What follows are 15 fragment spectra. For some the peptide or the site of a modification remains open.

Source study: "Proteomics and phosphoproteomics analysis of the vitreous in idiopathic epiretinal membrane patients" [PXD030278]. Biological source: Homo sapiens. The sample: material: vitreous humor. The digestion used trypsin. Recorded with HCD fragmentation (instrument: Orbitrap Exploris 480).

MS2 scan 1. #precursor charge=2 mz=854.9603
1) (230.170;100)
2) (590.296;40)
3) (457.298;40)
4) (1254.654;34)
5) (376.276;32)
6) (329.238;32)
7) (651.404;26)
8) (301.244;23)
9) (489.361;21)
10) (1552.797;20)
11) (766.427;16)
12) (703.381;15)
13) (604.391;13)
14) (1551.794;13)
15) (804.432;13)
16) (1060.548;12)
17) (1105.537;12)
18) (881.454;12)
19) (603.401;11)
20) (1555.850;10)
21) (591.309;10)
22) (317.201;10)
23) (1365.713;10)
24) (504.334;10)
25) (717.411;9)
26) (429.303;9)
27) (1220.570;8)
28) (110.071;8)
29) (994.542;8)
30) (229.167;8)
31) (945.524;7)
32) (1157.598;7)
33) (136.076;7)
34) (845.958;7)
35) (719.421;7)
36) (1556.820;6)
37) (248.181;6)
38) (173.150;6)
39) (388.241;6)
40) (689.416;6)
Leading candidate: [TMT6plex]-SASDLTWDN[Deamidated]LK[TMT6plex] (prob. 0.99)
Molecular formula: C70[13C]8H123N15[15N]2O25
Calculated mass: 1707.9085 Da
Intensity explained: 44%
Protein: Serotransferrin (TF, P02787)
Organism: Homo sapiens
Order not shown by the fragments: S3-D4
Interpreted peaks:
230.170 tag ion
317.201 b1+
376.276 y1+
388.241 b2+
489.361 y2+
590.296 b4+
604.391 y3+
703.381 b5+
719.421 y4+
804.432 b6+
845.958 prec-H2O++
1105.537 b8+
1220.570 b9+

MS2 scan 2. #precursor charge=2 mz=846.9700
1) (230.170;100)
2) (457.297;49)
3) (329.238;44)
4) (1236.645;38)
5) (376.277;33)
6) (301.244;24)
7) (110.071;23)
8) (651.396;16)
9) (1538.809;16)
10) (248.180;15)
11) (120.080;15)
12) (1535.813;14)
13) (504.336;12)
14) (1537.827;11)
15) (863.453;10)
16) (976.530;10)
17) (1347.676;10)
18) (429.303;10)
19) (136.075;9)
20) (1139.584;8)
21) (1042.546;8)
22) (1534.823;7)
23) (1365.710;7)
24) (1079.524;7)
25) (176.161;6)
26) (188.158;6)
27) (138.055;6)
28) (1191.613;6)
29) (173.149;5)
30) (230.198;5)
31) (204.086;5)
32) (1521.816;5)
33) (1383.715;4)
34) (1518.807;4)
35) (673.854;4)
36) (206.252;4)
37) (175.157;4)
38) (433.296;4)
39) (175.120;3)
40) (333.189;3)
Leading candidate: [TMT6plex]-VQPYLD[Dehydrated]DFQK[TMT6plex] (prob. 0.45); or [TMT6plex]-VQPYLDD[Dehydrated]FQK[TMT6plex] (prob. 0.45)
Positional isomers that this scan does not fully resolve.
Protein: Apolipoprotein A-I (APOA1, P02647)
Organism: Homo sapiens
Interpreted peaks for the leading candidate:
120.080 F immonium
136.075 Y immonium
230.170 tag ion
301.244 a1+
329.238 b1+
376.277 y1+
429.303 a2+
457.297 b2+
504.336 y2+
651.396 y3+
673.854 y9-H2O++
863.453 y5+
976.530 y6+
1042.546 b7+
1139.584 y7+
1236.645 y8+
1347.676 y9-NH3+

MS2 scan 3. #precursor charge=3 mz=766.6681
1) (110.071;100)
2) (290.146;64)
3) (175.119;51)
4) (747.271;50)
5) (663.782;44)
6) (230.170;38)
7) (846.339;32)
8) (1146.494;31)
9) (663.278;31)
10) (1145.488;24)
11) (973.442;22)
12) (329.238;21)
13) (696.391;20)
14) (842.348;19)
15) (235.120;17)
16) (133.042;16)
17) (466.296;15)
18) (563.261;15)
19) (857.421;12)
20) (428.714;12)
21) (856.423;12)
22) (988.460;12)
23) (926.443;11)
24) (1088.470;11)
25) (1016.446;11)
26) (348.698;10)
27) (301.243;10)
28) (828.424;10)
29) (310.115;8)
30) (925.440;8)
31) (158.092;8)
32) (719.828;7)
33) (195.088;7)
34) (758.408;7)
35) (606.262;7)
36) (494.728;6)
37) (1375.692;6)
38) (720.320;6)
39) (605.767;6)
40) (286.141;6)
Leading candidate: [TMT6plex]-VHTEC[Carbamidomethyl]C[Carbamidomethyl]HGDLLE[Dehydrated]C[Carbamidomethyl]ADDR (prob. 0.45); or [TMT6plex]-VHTEC[Carbamidomethyl]C[Carbamidomethyl]HGDLLEC[Carbamidomethyl]AD[Dehydrated]DR (prob. 0.45)
Positional isomers that this scan does not fully resolve.
Protein: Albumin (ALB, P02768)
Organism: Homo sapiens
Interpreted peaks for the leading candidate:
110.071 H immonium
133.042 C(cam) immonium
158.092 y1-NH3+
175.119 y1+
195.088 internal-HG
230.170 tag ion
286.141 internal-GDL
290.146 y2+
301.243 a1+
310.115 y5-NH3++
329.238 b1+
348.698 b4++
428.714 b5++
466.296 b2+
605.767 b8++
663.278 b9++
663.782 b9++ isotope
696.391 b4+
719.828 b10++
747.271 y6+
828.424 a5+
842.348 y7-H2O+
856.423 b5+
857.421 b5+ isotope
973.442 y8+
988.460 a6+
1016.446 b6+
1088.470 y9+
1145.488 y10+
1146.494 y10+ isotope

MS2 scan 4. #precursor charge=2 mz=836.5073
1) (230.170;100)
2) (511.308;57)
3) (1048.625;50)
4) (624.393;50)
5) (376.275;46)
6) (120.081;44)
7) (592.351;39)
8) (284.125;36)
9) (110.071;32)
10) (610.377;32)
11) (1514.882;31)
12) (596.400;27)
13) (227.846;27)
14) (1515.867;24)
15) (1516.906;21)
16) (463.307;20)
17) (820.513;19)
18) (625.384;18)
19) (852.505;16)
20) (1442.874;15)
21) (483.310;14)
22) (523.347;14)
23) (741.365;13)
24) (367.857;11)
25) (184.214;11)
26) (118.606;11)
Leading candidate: [TMT6plex]-Q[Ammonia-loss]GLLPVLESFK[TMT6plex] (prob. 0.70); or something else (prob. 0.30)
Interpreted peaks:
120.081 F immonium
230.170 tag ion
376.275 y1+
483.310 a3+
511.308 b3+
523.347 y2+
596.400 a4+
610.377 y3+
624.393 b4+
820.513 b6+
852.505 y5+
1048.625 y7+

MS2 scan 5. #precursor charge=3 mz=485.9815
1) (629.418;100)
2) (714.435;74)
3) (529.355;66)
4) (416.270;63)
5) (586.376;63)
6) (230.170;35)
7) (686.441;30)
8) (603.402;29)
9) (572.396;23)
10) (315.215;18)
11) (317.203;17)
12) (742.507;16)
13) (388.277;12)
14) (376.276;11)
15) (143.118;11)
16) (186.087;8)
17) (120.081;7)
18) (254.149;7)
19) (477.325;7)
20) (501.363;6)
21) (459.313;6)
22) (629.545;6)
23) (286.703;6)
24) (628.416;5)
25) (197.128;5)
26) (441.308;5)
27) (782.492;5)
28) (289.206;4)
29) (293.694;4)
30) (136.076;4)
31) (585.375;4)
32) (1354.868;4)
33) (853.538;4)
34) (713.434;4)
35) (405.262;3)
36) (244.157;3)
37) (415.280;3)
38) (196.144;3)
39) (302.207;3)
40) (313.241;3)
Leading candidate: [TMT6plex]-SVLGQLGIT[Dehydrated]K[TMT6plex] (prob. 0.85); or something else (prob. 0.15)
Molecular formula: C61[13C]8H120N14[15N]2O17
Calculated mass: 1454.9226 Da
Intensity explained: 84%
Protein: Alpha-1-antitrypsin (SERPINA1, P01009)
Organism: Homo sapiens
Order not shown by the fragments: none
Interpreted peaks:
186.087 internal-GQ
197.128 internal-IT[Dehydrated]
230.170 tag ion
254.149 internal-GIT[Dehydrated]
286.703 y3++
289.206 a1+
315.215 y4++
317.203 b1+
376.276 y1+
388.277 a2+
416.270 b2+
459.313 y2+
501.363 a3+
529.355 b3+
572.396 y3+
586.376 b4+
629.418 y4+
686.441 a5+
714.435 b5+
742.507 y5+
853.538 y6-NH3+

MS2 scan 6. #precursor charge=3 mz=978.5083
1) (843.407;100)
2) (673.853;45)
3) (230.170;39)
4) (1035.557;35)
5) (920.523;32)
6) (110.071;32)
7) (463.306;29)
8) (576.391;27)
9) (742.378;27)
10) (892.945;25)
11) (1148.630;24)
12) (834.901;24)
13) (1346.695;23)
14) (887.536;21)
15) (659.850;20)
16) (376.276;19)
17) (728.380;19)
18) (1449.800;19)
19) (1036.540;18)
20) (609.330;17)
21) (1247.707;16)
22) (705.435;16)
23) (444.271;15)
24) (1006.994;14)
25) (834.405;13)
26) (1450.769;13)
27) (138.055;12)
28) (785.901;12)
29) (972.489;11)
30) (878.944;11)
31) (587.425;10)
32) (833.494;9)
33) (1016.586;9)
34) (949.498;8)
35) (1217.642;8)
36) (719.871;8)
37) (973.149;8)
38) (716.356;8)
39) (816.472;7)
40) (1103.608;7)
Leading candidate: [TMT6plex]-K[TMT6plex]ANDESNEHSDVIDSQELSK[TMT6plex] via the M+1 peak (prob. 0.99)
Molecular formula: C114[13C]12H205N30[15N]3O46
Calculated mass: 2931.5030 Da
Intensity explained: 83%
Protein: Osteopontin (SPP1, P10451)
Organism: Homo sapiens
Order not shown by the fragments: A2-D4
Interpreted peaks:
110.071 H immonium
230.170 tag ion
376.276 y1+
444.271 b4++
463.306 y2+
576.391 y3+
587.425 b1+
609.330 b7++
673.853 b8++
705.435 y4+
742.378 b9++
785.901 b10++
816.472 y5-NH3+
833.494 y5+
834.405 b11-H2O++
834.901 b11-NH3++
843.407 b11++
887.536 b4+
892.945 b12++
920.523 y6+
949.498 b13++
972.489 prec-NH3+++
1006.994 b14++
1016.586 b5+
1035.557 y7+
1103.608 b6+
1148.630 y8+
1217.642 b7+
1247.707 y9+
1346.695 b8+

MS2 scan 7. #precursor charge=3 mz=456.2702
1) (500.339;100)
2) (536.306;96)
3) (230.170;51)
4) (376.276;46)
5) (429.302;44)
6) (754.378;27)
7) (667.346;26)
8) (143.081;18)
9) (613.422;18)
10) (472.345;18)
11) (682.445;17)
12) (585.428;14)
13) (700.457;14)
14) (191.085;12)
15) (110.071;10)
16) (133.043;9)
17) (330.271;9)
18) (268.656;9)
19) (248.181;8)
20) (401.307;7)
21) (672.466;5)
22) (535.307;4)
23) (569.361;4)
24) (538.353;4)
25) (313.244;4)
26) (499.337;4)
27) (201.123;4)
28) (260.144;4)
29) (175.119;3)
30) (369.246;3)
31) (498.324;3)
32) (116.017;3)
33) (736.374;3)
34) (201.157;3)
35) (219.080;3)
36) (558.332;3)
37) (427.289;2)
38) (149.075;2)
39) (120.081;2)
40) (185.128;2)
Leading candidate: K[TMT6plex]AALSMC[Carbamidomethyl]K[TMT6plex] (prob. 0.90)
Molecular formula: C53[13C]8H109N13[15N]2O15S2
Calculated mass: 1365.7878 Da
Intensity explained: 89%
Protein: Prostaglandin-H2 D-isomerase (PTGDS, P41222)
Organism: Homo sapiens
Order not shown by the fragments: K1-A2
Interpreted peaks:
133.043 C(cam) immonium
143.081 internal-AA
185.128 internal-AL
191.085 internal-SM-CO
201.123 internal-LS
219.080 internal-SM
230.170 tag ion
260.144 y2-NH3++
268.656 y2++
330.271 a1+
376.276 y1+
401.307 a2+
429.302 b2+
472.345 a3+
500.339 b3+
536.306 y2+
585.428 a4+
613.422 b4+
667.346 y3+
682.445 b5-H2O+
700.457 b5+
736.374 y4-H2O+
754.378 y4+

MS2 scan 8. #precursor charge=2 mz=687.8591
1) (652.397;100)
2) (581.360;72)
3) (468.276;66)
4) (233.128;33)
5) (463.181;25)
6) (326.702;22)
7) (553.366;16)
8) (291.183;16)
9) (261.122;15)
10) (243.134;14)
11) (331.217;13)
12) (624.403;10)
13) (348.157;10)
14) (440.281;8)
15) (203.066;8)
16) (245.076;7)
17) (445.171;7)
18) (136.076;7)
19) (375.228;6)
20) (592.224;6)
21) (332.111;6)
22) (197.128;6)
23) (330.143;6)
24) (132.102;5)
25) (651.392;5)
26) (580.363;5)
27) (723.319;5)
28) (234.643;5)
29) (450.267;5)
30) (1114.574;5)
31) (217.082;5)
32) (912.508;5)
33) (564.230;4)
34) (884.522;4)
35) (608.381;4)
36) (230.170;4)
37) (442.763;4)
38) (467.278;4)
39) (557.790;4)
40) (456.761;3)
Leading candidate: [TMT6plex]-THLAPYSDEL (prob. 0.99)
Molecular formula: C59[13C]4H96N13[15N]O20
Calculated mass: 1373.7030 Da
Intensity explained: 85%
Protein: Apolipoprotein A-I (APOA1, P02647)
Organism: Homo sapiens
Order not shown by the fragments: S7-D8
Interpreted peaks:
132.102 y1+
136.076 Y immonium
203.066 internal-SD
217.082 internal-DE-CO
230.170 tag ion
233.128 internal-PY-CO
243.134 y2-H2O+
245.076 internal-DE
261.122 internal-PY
330.143 internal-PYS-H2O
331.217 b1+
332.111 internal-SDE
348.157 internal-PYS
375.228 b5++
440.281 a2+
450.267 b2-H2O+
456.761 b6++
463.181 internal-PYSD
468.276 b2+
553.366 a3+
557.790 b8++
581.360 b3+
592.224 internal-PYSDE
624.403 a4+
652.397 b4+
723.319 y6+
884.522 a6+
912.508 b6+
1114.574 b8+

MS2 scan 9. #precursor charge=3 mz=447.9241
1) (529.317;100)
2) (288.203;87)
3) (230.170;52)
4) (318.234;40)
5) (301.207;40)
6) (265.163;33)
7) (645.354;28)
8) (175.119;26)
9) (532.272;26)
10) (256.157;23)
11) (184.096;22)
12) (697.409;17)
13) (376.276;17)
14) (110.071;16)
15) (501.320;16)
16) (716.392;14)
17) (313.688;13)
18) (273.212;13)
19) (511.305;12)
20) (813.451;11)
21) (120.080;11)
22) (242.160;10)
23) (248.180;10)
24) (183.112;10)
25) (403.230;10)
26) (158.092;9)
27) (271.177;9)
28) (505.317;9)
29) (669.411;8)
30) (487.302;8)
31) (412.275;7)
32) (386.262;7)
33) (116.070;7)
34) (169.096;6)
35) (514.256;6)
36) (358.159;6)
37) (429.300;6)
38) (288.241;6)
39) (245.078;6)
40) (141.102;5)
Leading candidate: [TMT6plex]-AK[Succinyl]PALEDLR (prob. 0.90)
Molecular formula: C56[13C]4H101N14[15N]O19
Calculated mass: 1340.7503 Da
Intensity explained: 76%
Protein: Apolipoprotein A-I (APOA1, P02647)
Organism: Homo sapiens
Order not shown by the fragments: none
Interpreted peaks:
141.102 internal-PA-CO
158.092 y1-NH3+
169.096 internal-PA
175.119 y1+
230.170 tag ion
245.078 internal-ED
256.157 b2-H2O++
265.163 b2++
271.177 y2-NH3+
273.212 a1+
288.203 y2+
301.207 b1+
313.688 b3++
358.159 internal-LED
403.230 y3+
501.320 a2+
511.305 b2-H2O+
514.256 y4-H2O+
529.317 b2+
532.272 y4+
645.354 y5+
669.411 a4+
697.409 b4+
716.392 y6+
813.451 y7+

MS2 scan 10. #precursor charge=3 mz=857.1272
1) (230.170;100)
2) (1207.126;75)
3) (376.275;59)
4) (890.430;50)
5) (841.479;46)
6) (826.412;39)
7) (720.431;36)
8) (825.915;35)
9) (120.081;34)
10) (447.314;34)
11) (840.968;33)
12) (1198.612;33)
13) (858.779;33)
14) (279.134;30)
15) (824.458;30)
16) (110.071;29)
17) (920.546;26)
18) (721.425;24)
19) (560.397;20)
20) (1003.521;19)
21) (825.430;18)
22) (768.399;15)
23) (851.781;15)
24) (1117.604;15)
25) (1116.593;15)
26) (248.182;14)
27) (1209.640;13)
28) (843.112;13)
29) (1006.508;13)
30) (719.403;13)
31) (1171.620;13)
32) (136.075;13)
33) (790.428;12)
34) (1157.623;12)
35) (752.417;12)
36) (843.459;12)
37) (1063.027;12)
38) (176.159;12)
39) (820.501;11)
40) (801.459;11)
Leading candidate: [TMT6plex]-SETK[Succinyl]DLLFRDDTVC[Carbamidomethyl]LAK[TMT6plex] (prob. 0.90)
Molecular formula: C106[13C]8H187N25[15N]2O37S
Calculated mass: 2568.3511 Da
Intensity explained: 41%
Protein: Serotransferrin (TF, P02787)
Organism: Homo sapiens
Order not shown by the fragments: S1-D5, F8-D11, T12-V13
Interpreted peaks:
120.081 F immonium
230.170 tag ion
376.275 y1+
447.314 y2+
560.397 y3+
720.431 y4+
825.430 b11++
890.430 b5+
920.546 y6+
1003.521 b6+
1116.593 b7+
1117.604 b7+ isotope

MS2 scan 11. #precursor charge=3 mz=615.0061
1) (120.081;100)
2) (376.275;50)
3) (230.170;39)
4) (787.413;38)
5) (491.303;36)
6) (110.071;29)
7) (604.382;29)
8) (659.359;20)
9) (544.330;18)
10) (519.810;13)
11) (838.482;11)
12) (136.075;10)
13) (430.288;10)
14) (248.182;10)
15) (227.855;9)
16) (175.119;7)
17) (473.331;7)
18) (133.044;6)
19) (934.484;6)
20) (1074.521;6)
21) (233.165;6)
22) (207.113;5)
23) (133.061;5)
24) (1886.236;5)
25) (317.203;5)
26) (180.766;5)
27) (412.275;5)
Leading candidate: [TMT6plex]-SLNN[Deamidated]QFASFIDK[TMT6plex] (prob. 0.98)
Molecular formula: C78[13C]8H133N17[15N]2O25
Calculated mass: 1841.9929 Da
Intensity explained: 76%
Protein: Keratin, type II cytoskeletal 1 (KRT1, P04264)
Organism: Homo sapiens
Order not shown by the fragments: S8-F9
Interpreted peaks:
120.081 F immonium
230.170 tag ion
317.203 b1+
376.275 y1+
412.275 b2-H2O+
430.288 b2+
491.303 y2+
544.330 b3+
604.382 y3+
659.359 b4+
787.413 b5+
838.482 y5+
934.484 b6+
1074.521 b8-H2O+

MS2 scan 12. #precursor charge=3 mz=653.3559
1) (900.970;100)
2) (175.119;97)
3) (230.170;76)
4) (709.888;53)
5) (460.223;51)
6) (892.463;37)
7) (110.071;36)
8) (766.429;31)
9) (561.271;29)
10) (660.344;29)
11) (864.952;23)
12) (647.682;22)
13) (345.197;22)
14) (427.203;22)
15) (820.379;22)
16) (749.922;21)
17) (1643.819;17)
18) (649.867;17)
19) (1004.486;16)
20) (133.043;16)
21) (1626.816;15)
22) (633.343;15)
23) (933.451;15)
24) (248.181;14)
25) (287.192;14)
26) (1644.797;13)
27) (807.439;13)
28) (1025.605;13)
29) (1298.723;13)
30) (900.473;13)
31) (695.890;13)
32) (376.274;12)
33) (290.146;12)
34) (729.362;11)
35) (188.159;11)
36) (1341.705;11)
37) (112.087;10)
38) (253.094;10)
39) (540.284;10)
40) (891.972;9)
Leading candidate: not identified

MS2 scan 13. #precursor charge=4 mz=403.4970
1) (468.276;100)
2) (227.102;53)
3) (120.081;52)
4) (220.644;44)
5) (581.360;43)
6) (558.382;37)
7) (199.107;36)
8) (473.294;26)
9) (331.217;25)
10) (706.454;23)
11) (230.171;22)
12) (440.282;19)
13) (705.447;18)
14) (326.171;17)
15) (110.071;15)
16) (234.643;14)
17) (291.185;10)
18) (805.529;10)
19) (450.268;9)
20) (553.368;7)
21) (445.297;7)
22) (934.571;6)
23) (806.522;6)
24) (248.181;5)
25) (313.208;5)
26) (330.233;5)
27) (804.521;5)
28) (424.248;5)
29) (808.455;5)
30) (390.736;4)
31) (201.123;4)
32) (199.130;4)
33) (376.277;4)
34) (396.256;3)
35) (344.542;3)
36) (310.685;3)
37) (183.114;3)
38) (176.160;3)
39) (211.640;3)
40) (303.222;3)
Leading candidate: [TMT6plex]-THLPEVFLS[Dehydrated]K[TMT6plex] (prob. 0.90)
Molecular formula: C71[13C]8H125N15[15N]2O18
Calculated mass: 1609.9598 Da
Intensity explained: 75%
Protein: Vitamin D-binding protein (GC, P02774)
Organism: Homo sapiens
Order not shown by the fragments: P4-E5
Interpreted peaks:
110.071 H immonium
120.081 F immonium
183.114 internal-LS[Dehydrated]
199.107 internal-PE-CO
227.102 internal-PE
230.171 tag ion
234.643 b2++
291.185 b3++
303.222 a1+
326.171 internal-PEV
331.217 b1+
376.277 y1+
440.282 a2+
445.297 y2+
450.268 b2-H2O+
468.276 b2+
553.368 a3+
558.382 y3+
581.360 b3+
705.447 y4+
804.521 y5+

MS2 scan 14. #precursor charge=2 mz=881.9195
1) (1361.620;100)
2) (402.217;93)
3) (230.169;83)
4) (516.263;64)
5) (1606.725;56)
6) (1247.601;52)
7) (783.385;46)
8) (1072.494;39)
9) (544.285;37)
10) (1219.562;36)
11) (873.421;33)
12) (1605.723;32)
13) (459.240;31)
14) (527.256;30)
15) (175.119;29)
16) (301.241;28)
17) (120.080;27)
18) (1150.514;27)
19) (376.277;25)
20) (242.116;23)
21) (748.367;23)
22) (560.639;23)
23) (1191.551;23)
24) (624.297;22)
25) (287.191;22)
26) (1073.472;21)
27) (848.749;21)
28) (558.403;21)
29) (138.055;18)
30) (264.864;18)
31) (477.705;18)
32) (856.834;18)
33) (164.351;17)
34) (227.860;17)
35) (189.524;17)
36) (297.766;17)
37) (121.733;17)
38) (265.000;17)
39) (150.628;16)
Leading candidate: [TMT6plex]-GDGGPP[Oxidation]GMTGFP[Oxidation]GAAGR (prob. 0.70); or something else (prob. 0.30)
Interpreted peaks:
120.080 F immonium
175.119 y1+
230.169 tag ion
287.191 b1+
402.217 b2+
459.240 b3+
516.263 b4+
527.256 y6-NH3+
544.285 y6+
624.297 y13++
748.367 y8+
783.385 b7+
873.421 prec-NH3++
1072.494 b10+
1150.514 y12+
1219.562 b11+
1247.601 y13+
1361.620 y15+

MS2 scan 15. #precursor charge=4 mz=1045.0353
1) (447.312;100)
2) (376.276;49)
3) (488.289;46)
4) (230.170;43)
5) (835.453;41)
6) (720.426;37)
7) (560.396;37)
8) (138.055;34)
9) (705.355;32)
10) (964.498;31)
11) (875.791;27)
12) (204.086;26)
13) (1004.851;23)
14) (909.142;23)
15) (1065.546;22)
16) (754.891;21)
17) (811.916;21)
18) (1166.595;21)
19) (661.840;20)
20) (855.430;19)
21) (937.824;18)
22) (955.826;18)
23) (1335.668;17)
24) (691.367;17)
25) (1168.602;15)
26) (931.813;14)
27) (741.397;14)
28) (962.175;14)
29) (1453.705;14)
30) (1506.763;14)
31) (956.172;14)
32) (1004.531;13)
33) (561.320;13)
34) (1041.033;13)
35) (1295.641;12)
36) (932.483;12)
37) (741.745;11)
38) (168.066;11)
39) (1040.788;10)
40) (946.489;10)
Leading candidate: [TMT6plex]-LK[TMT6plex]C[Carbamidomethyl]DEW[Dioxidation]SVNSVGK[TMT6plex]IEC[Carbamidomethyl]VSAETTEDC[Carbamidomethyl]IAK[TMT6plex] (prob. 0.85); or something else (prob. 0.15)
Molecular formula: C166[13C]16H298N40[15N]4O60S3
Calculated mass: 4176.1200 Da
Intensity explained: 69%
Protein: Serotransferrin (TF, P02787)
Organism: Homo sapiens
Order not shown by the fragments: L1-D4, E5-W6, V11-K13, I14-C16
Interpreted peaks:
230.170 tag ion
376.276 y1+
447.312 y2+
488.289 b4++
560.396 y3+
661.840 b6++
705.355 b7++
720.426 y4+
741.745 b13+++
754.891 b8++
811.916 b9++
835.453 y5+
855.430 b10++
875.791 b16+++
937.824 b18+++
946.489 y6-H2O+
964.498 y6+
1040.788 prec-NH3++++
1041.033 prec-NH3++++ isotope
1065.546 y7+
1166.595 y8+
1295.641 y9+
1453.705 y11+